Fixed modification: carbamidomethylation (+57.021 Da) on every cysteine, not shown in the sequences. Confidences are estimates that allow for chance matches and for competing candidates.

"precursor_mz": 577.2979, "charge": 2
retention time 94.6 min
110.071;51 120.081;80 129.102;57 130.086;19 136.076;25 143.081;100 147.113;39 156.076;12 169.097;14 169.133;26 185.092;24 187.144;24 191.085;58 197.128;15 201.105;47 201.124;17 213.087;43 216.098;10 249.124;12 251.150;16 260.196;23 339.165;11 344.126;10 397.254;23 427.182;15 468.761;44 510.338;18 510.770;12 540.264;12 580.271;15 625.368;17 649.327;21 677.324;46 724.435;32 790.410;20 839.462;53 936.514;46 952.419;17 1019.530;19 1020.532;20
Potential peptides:
* TNEFMTAVLK: moderate, 70%
Neutral mass: 1152.581 Da
Labelled peaks:
- y1, 147.113
- y2, 260.196
- b2, 216.098
- y1-H2O, 129.102
- y1-NH3, 130.086
- imm. F, 120.081

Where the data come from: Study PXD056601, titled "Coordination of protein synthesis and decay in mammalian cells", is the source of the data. Sample from Mus musculus. The enzyme used for digestion was trypsin. Instrument: Orbitrap Exploris 480, HCD.